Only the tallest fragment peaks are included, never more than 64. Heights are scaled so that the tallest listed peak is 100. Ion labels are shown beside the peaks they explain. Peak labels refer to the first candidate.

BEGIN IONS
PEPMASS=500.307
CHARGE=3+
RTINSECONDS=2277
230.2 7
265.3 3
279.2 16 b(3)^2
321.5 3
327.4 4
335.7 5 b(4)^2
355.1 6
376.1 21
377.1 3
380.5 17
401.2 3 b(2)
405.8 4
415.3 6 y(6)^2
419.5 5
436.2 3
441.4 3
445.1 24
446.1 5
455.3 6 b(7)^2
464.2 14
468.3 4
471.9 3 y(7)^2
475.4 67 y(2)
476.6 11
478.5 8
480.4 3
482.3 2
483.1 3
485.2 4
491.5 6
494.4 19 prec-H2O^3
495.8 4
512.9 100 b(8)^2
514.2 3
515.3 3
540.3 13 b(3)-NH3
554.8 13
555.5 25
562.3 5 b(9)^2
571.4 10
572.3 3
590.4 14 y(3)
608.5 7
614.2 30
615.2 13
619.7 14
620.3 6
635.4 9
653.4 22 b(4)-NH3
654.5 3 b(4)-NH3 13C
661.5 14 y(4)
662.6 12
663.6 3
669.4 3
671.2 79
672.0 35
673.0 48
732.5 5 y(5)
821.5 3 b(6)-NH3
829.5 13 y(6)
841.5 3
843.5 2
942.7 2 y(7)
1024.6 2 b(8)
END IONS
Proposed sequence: [TMT6plex]-GNRLPAADVK[TMT6plex]
Probability: 0.99
Modifications: a TMT 6/10/11-plex tag on the N-terminus and a TMT 6/10/11-plex tag on K10
Molecular formula: C60[13C]8H117N17[15N]2O18
Calculated monoisotopic mass: 1497.9033 Da
Share of listed intensity explained: 40%
Bonds covered: 8 of 9
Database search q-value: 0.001
Protein match: Vacuolar protein sorting-associated protein 33A (VPS33A, Q96AX1)
Protein's organism: Homo sapiens
Neutral mass: 1497.899 Da
Order taken from the database: G1-N2

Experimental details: The biological source of the sample is Homo sapiens. Experimental condition: fraction: 2. Digestion protease: trypsin. The spectra come from Orbitrap Fusion Lumos, and fragmentation was by CID. Fragment m/z values are accurate only to about 0.5.